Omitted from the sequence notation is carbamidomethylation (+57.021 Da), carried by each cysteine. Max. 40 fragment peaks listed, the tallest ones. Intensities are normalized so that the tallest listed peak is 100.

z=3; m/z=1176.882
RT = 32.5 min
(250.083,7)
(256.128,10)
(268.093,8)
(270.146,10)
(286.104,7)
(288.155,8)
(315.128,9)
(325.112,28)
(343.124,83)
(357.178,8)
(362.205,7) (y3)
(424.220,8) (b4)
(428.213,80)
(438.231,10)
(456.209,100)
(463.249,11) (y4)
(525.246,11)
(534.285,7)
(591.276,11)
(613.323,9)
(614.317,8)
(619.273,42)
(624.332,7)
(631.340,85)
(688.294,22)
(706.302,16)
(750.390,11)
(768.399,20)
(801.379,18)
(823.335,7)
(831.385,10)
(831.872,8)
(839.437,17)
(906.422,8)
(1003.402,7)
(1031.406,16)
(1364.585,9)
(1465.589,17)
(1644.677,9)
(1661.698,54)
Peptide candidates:
  QPPTSEPM[+31.9898]ASQPEGSLVDGQRVPDTAWDGTQSK: doubtful
  QPPTSEPMASQPEGSLVDGQRVPDTAW[+31.9898]DGTQSK: doubtful
The peaks do not settle the modification site.
Measured neutral mass: 3527.624 Da

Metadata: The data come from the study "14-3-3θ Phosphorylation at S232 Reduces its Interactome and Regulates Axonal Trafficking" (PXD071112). The sample is from Mus musculus. The sample: material: cerebral cortex; genotype: Cre control; sex: male; time: 3 months of age; extract: anti-14-3-3θ immunoprecipitation. Enzyme used for proteolysis: trypsin. Spectra were acquired by HCD fragmentation; the instrument was LTQ Orbitrap Velos.